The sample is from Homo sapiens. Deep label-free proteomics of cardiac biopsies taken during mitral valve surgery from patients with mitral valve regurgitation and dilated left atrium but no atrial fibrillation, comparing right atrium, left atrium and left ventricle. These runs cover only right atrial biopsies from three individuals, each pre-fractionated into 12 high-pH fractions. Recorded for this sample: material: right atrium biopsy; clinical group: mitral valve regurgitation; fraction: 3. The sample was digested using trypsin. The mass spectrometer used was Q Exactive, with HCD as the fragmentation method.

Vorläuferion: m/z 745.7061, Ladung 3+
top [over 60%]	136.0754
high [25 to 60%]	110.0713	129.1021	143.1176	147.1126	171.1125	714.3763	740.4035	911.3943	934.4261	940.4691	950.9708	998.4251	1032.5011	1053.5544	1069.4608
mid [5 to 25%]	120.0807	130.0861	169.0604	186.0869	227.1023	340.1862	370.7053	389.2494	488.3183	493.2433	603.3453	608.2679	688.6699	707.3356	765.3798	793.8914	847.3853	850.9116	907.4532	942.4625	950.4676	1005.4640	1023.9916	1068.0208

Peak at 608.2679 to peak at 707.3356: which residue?
A difference of 99.0677 is observed; it matches valine (V), residue mass 99.0684.

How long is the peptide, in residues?
21 residues long.

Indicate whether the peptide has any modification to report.
Yes, record oxidation on M15.

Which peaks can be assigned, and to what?
y1 +K 147.1126; y4 +NMT 493.2433; y5 +D 608.2679; y6 +V 707.3356; y8 +GM(+15.99) 911.3943; y9 +S 998.4251; y10 +A 1069.4608; b2 +GQ 186.0869; b7 714.3763; b9 +PE 940.4691; b10 +L 1053.5544; y1-18 129.1021; y1-17 130.0861; y9-64 934.4261; y10-64 1005.4640; b2-17 169.0604; int(IPE) 340.1862

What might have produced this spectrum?
GQTEGKIPELLASGM(+15.99)VDNMTK - 0.99

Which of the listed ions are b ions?
b2, b7, b9 and b10.

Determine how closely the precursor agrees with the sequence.
From the calculated m/z, 745.7047, an error of +1.9 ppm follows.

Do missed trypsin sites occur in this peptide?
After K6; 1 in total.